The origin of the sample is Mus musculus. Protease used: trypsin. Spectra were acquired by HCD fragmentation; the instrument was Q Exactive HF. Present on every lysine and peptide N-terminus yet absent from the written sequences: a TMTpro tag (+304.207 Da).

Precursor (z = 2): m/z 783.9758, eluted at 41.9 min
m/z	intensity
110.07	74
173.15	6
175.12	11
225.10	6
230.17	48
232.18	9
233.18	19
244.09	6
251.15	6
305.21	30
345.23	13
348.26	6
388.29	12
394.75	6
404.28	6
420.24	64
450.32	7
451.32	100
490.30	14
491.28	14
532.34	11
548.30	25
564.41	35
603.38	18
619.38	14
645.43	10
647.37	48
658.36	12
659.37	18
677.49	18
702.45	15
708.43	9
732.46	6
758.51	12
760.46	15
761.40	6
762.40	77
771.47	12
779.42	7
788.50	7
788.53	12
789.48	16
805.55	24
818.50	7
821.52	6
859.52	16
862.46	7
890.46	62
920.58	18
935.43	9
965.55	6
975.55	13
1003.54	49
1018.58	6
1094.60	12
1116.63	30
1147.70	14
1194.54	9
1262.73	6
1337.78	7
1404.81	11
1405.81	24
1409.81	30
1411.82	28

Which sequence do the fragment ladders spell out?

Precursor m/z 783.9758, charge 2+, neutral mass 1565.937 Da.

The y ladder begins at 19.018 (water plus a proton) and is read from the C-terminus:
y1 451.32: +432.30 = K(+304.21)
y2 564.41: +113.09 = L/I
y3 677.49: +113.08 = L/I
y4 805.55: +128.06 = Q
y5 920.58: +115.03 = D
y? 1147.70: +227.12 = possibly A + R, or L/I + N, or Q + V (order not shown)
Subtract the last y ion from the whole peptide (MH+): 419.24 = D with the terminal +304.21

b ions: N-terminus first, starting mass one proton (1.007):
b1 420.24: +419.23 = D with the terminal +304.21
b2 491.28: +71.04 = A
b3 548.30: +57.02 = G
b4 647.37: +99.07 = V
b5 762.40: +115.03 = D
b6 890.46: +128.06 = Q
b7 1003.54: +113.08 = L/I
b8 1116.63: +113.09 = L/I
MH+ minus water minus the last b ion: 432.30 = K(+304.21)

So the match is DAGVDQLIK, and its mass works out to 1565.927 Da. Telling L from I takes more than these masses.

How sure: 99%
Fragment annotation:
244.09 → int DQ
305.21 → cleaved tag
420.24 → b1
451.32 → y1
491.28 → b2
548.30 → b3
564.41 → y2
619.38 → a4
647.37 → b4
677.49 → y3
762.40 → b5
788.53 → y4-17
805.55 → y4
862.46 → a6
890.46 → b6
920.58 → y5
975.55 → a7
1003.54 → b7
1116.63 → b8
1147.70 → y8